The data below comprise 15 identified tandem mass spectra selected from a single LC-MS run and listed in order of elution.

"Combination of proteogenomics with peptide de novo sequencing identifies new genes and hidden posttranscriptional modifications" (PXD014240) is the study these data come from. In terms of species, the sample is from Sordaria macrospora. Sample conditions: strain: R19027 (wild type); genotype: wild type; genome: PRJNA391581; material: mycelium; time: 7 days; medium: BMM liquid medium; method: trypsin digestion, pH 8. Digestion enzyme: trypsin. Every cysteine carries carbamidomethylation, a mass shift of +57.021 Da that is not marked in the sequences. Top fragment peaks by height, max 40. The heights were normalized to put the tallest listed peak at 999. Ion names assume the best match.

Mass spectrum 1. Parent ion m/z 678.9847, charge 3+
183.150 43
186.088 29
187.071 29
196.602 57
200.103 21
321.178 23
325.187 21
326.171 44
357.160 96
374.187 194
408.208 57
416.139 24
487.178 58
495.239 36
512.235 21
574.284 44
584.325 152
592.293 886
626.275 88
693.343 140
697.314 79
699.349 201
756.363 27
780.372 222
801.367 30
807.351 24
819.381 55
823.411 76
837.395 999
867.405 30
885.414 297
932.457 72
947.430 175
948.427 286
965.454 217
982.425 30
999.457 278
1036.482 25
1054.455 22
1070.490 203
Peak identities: y3 321.178; y4 408.208; y5 495.239; y6 592.293; y7 693.343; y8 780.372; y9 837.395; y10 965.454; y11 1036.482; b3 374.187; b5 584.325; b6 699.349; b7 756.363; b8 885.414; b9 999.457; b10 1070.490; y6-H2O 574.284; y9-H2O 819.381; y10-H2O 947.430; y10-NH3 948.427; b3-NH3 357.160; b8-H2O 867.405; b9-NH3 982.425; NA internal 186.088; GE internal 187.071; AQ internal 200.103; NPI internal 325.187; PID internal 326.171; DGEN internal 416.139; PIDGE internal 512.235; PIDGEN internal 626.275
Peptide matches:
1) KMNPIDGENAQGSTPSSSSK (confident)

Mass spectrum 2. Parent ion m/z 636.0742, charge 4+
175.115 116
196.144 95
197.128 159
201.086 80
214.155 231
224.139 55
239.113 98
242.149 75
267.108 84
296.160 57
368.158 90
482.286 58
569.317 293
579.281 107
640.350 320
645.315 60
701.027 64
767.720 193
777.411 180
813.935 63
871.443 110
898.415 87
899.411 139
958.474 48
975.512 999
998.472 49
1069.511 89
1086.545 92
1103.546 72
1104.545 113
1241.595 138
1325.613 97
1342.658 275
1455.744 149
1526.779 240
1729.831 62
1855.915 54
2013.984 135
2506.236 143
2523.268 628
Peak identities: y4 482.286; y5 569.317; y6 640.350; y7 777.411; y9 975.512; y10 1104.545; y12 1342.658; y13 1455.744; y14 1526.779; b2 242.149; b11 1086.545; y9-NH3 958.474; b2-H2O 224.139; b3-NH3 296.160; b9-H2O 898.415; b9-NH3 899.411; b10-NH3 998.472; b11-NH3 1069.511; a2 214.155; AE internal 201.086; TH internal 239.113; HE internal 267.108; THE internal 368.158
Peptide matches:
1) QLAESSGKDVAITHEPTHASGLHR (probable)

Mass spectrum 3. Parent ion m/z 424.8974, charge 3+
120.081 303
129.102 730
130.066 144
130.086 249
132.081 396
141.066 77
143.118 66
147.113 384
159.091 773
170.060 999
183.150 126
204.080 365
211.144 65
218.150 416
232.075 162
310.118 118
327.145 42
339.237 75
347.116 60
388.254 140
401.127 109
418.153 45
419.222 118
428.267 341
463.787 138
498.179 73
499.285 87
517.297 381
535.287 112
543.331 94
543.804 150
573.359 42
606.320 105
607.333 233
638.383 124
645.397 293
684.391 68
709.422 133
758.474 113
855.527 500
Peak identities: y1 147.113; y2 218.150; y4 388.254; y5 517.297; y6 645.397; y7 758.474; y8 855.527; y8++ 428.267; y9++ 463.787; y10++ 543.804; b2 347.116; b3 418.153; y1-H2O 129.102; y1-NH3 130.086; y5-H2O 499.285; y10-NH3++ 535.287; p-NH3+++ 419.222; PL-CO internal 183.150; CA-CO internal 204.080; PL internal 211.144; CA internal 232.075; PLK internal 339.237; PLKEAV internal 638.383; imm W 159.091
Peptide matches:
1) WCAPLKEAVAK (confident)

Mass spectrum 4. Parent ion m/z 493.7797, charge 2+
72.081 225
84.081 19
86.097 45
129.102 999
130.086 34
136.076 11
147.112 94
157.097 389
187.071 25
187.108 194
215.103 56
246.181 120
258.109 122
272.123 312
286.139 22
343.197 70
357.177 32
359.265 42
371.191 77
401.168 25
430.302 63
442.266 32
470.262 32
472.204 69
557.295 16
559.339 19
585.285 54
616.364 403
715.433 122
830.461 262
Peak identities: y1 147.112; y2 246.181; y3 359.265; y4 430.302; y5 559.339; y6 616.364; y7 715.433; y8 830.461; b2 157.097; b3 272.123; b4 371.191; y1-NH3 130.086; a2 129.102; a4 343.197; GE internal 187.071; VD-CO internal 187.108; VD internal 215.103; GEA internal 258.109; VGE internal 286.139; VGEA internal 357.177; DVGE internal 401.168; imm V 72.081; imm K-NH3 84.081; imm L/I 86.097
Peptide matches:
1) GVDVGEAIVK (confident)

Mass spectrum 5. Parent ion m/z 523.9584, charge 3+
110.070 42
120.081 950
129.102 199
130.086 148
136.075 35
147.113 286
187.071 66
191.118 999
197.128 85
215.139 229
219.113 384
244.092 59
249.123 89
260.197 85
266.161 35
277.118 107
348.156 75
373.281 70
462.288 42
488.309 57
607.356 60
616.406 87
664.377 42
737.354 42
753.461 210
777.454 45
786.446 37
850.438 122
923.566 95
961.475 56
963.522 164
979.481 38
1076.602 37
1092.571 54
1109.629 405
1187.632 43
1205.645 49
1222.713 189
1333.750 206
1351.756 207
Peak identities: y1 147.113; y2 260.197; y3 373.281; y4 488.309; y5 616.406; y6 753.461; y8 923.566; y8++ 462.288; y10 1109.629; y11 1222.713; y12 1351.756; b2 219.113; b3 348.156; y1-H2O 129.102; y1-NH3 130.086; y12-H2O 1333.750; a2 191.118; GE internal 187.071; GEG internal 244.092; FE-CO internal 249.123; HK internal 266.161; FE internal 277.118; imm H 110.070; imm F 120.081
Peptide matches:
1) AFEIGEGIHKDIIK (confident)

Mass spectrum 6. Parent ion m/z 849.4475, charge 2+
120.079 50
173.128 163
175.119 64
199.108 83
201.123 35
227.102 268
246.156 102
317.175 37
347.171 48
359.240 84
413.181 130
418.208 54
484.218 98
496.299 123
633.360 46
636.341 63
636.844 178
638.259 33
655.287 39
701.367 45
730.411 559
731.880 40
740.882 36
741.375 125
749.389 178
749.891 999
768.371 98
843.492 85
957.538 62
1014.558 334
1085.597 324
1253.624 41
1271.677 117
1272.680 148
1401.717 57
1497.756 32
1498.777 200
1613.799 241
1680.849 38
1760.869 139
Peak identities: y1 175.119; y2 246.156; y3 359.240; y4 496.299; y5 633.360; y6 730.411; y7 843.492; y8 957.538; y9 1014.558; y10 1085.597; y11 1271.677; y11++ 636.341; y13++ 749.389; b2 201.123; y13-NH3++ 740.882; a2 173.128; PE-CO internal 199.108; PE internal 227.102; PEW internal 413.181; PEWA internal 484.218; PEWAGN internal 655.287; y11 M+1 1272.680
Peptide matches:
1) SIPEWAGNLPHHIAR (confident)

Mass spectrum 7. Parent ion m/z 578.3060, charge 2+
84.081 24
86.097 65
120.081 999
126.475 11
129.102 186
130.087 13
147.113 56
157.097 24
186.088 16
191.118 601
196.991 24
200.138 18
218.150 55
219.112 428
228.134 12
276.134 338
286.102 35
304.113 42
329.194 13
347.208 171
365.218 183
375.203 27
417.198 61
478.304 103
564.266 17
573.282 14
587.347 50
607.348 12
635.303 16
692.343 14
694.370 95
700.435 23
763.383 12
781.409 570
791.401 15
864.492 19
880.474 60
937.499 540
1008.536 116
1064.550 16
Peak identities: y1 147.113; y2 218.150; y3 365.218; y4 478.304; y5 607.348; y6 694.370; y7 781.409; y8 880.474; y9 937.499; y10 1008.536; b2 219.112; b3 276.134; b4 375.203; b8 791.401; y1-H2O 129.102; y1-NH3 130.087; y2-H2O 200.138; y3-H2O 347.208; a2 191.118; GV internal 157.097; AGV internal 228.134; SSE-H2O internal 286.102; SSE internal 304.113; SSEI internal 417.198; imm K-NH3 84.081; imm L/I 86.097; imm F 120.081
Peptide matches:
1) FAGVSSEIFAK (confident)

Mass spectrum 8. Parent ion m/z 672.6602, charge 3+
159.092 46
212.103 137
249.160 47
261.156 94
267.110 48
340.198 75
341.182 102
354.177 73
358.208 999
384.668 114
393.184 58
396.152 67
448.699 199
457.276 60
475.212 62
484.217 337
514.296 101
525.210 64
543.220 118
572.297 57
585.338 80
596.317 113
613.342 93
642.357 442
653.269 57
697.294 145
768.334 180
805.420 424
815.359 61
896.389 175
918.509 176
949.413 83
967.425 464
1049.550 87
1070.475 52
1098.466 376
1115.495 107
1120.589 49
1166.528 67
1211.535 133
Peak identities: y2 261.156; y3 358.208; y4 457.276; y5 514.296; y6 585.338; y7 642.357; y8 805.420; y9 918.509; y10 1049.550; y11 1120.589; b2 267.110; b3 396.152; b4 543.220; b6 697.294; b7 768.334; b7++ 384.668; b8 896.389; b8++ 448.699; b9 967.425; b9++ 484.217; b10 1098.466; b11 1211.535; y3-H2O 340.198; y3-NH3 341.182; b4-H2O 525.210; b9-H2O 949.413; b9-H2O++ 475.212; a10 1070.475; PN internal 212.103; PGAQ internal 354.177
Peptide matches:
1) EHEFPGAQAMLYGAGVPNK (confident)

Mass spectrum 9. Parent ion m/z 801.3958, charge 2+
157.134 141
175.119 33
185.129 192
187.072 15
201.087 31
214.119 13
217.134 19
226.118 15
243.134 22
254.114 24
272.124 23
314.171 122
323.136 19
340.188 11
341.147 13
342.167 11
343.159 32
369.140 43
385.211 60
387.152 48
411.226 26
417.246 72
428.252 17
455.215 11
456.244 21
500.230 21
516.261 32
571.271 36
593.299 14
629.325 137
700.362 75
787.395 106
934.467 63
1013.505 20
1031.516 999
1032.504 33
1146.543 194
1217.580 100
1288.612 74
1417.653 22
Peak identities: y1 175.119; y3 417.246; y5 629.325; y6 700.362; y7 787.395; y8 934.467; y9 1031.516; y9++ 516.261; y10 1146.543; y11 1217.580; y12 1288.612; y13 1417.653; b2 185.129; b3 314.171; b4 385.211; b5 456.244; b6 571.271; y9-H2O 1013.505; a2 157.134; a5 428.252; AD internal 187.072; EA internal 201.087; LE internal 243.134; EAA-H2O internal 254.114; EAA internal 272.124; EAAD internal 387.152; PDLE internal 455.215
Peptide matches:
1) ALEAADPFSAPDLER (confident)

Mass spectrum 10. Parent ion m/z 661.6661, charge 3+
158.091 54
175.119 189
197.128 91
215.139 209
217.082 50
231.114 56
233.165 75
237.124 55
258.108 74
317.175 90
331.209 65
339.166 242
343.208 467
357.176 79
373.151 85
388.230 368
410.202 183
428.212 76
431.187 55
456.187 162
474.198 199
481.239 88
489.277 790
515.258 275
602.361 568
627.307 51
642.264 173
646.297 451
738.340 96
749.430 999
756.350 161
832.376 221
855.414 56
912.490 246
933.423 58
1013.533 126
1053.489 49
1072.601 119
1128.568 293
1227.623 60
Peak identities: y1 175.119; y3 331.209; y4 388.230; y5 489.277; y6 602.361; y7 749.430; y8 912.490; y9 1013.533; y10 1128.568; y11 1227.623; b3 357.176; b4 428.212; b6 627.307; b7 756.350; b8 855.414; y1-NH3 158.091; b3-H2O 339.166; b4-H2O 410.202; b5-H2O 481.239; b7-H2O 738.340; b10-H2O 1053.489; a2 215.139; DT internal 217.082; QE internal 258.108
Peptide matches:
1) EINAAQEVDTYFITGGVR (confident)
Looks chimeric with: QFNTWMGDPAR, charge 2, m/z 661.80; its peaks: y3 343.208; y5 515.258; y6 646.297; y7 832.376; y8 933.423

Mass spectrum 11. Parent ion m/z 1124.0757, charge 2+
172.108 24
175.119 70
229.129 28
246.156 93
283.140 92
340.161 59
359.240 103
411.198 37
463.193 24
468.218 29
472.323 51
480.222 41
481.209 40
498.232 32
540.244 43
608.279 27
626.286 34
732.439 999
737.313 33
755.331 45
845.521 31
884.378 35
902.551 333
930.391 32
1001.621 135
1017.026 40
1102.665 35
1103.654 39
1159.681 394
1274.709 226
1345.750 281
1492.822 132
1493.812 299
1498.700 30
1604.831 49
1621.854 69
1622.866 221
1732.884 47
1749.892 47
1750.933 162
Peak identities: y1 175.119; y2 246.156; y3 359.240; y4 472.323; y6 732.439; y7 845.521; y8 902.551; y9 1001.621; y10 1102.665; y11 1159.681; y12 1274.709; y13 1345.750; y14 1492.822; y15 1621.854; y16 1749.892; b6 498.232; b7 626.286; b8 755.331; y2-NH3 229.129; y15-NH3 1604.831; y16-NH3 1732.884; b6-H2O 480.222; b6-NH3 481.209; b7-H2O 608.279; b8-H2O 737.313; b9-H2O 884.378; PGQ internal 283.140; GPGQ internal 340.161; PGQQ internal 411.198; PGQQE internal 540.244
Peptide matches:
1) ASGPGQQEFADGTVGIPYIIAR (confident)

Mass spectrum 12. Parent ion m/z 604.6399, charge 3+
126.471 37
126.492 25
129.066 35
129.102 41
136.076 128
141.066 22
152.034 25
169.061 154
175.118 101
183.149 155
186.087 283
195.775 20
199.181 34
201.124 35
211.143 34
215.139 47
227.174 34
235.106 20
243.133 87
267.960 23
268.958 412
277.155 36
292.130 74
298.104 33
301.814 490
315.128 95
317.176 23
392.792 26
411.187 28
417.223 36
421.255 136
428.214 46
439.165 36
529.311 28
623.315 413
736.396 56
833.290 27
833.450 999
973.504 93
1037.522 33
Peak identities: y1 175.118; y3 421.255; y5 623.315; y6 736.396; y7 833.450; b2 186.087; b3 315.128; b4 428.214; y9-CH4SO 973.504; b2-NH3 169.061; b3-NH3 298.104; b4-NH3 411.187; AG internal 129.066; PI-CO internal 183.149; LL-CO internal 199.181; IS internal 201.124; PI internal 211.143; EL-CO internal 215.139; LL internal 227.174; YA internal 235.106; EL internal 243.133; LY internal 277.155; YAG internal 292.130; YAGM[Oxidation] internal 439.165; imm Y 136.076
Peptide matches:
1) GQELLYAGM[Oxidation]PISDVFR (confident)

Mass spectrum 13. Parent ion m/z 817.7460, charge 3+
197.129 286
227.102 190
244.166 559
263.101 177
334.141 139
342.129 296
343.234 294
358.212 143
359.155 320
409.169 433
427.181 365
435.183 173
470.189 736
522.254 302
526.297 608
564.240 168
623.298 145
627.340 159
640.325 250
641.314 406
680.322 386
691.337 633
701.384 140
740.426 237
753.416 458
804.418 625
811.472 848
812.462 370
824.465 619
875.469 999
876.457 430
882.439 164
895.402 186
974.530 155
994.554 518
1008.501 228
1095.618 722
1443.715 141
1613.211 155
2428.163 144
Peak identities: y3 343.234; y6 691.337; y7 804.418; y8 875.469; y9 974.530; y13 1443.715; b4 435.183; b8 895.402; b9 1008.501; y6-CH4SO 627.340; y7-CH4SO 740.426; b5-H2O 564.240; DFA internal 334.141; PED internal 342.129; PEDQ internal 470.189
Peptide matches:
1) ATFDFAIEIPEDQVALSNM[Oxidation]PVK (probable)

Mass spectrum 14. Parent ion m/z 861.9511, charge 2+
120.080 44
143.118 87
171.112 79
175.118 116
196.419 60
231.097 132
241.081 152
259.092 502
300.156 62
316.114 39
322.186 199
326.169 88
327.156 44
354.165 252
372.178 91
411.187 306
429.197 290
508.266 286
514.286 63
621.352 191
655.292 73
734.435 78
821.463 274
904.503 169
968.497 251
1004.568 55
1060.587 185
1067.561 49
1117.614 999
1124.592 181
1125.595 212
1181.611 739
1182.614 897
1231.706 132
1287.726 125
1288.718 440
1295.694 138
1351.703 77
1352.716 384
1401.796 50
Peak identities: y1 175.118; y2 322.186; y3 508.266; y4 621.352; y5 734.435; y6 821.463; y7 968.497; y8 1067.561; y9 1124.592; y10 1181.611; y12 1351.703; b2 259.092; b3 372.178; b4 429.197; y7-CH4SO 904.503; y9-CH4SO 1060.587; y10-CH4SO 1117.614; y12-CH4SO 1287.726; b2-H2O 241.081; b3-H2O 354.165; b4-H2O 411.187; a2 231.097; IG-CO internal 143.118; IG internal 171.112; EIG internal 300.156; imm F 120.080; y9 M+1 1125.595; y10 M+1 1182.614
Peptide matches:
1) EEIGIGGVM[Oxidation]SLLWFR (confident)

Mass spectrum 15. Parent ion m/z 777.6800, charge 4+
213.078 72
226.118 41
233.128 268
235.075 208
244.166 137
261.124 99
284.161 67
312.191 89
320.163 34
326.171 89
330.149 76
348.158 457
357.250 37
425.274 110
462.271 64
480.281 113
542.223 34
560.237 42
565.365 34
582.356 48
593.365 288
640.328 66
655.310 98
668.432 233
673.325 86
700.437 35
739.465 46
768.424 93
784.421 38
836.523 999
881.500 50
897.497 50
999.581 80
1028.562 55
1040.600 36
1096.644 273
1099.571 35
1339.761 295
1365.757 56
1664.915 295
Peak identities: y2 244.166; y3 357.250; y6 668.432; y7 739.465; y8 836.523; y9 999.581; y10 1096.644; b2 235.075; b3 348.158; b5 560.237; b6 673.325; b3-CH4SO 284.161; b3-H2O 330.149; b5-H2O 542.223; b6-H2O 655.310; a3 320.163; PY-CO internal 233.128; PY internal 261.124; IPT internal 312.191; IPD internal 326.171; IPTL internal 425.274; PAPTI internal 480.281; PAPTII internal 593.365; PTLFLK internal 700.437
Peptide matches:
1) M[Oxidation]SIPDIPTLFLKPATALADPYPAPTIIPK (probable)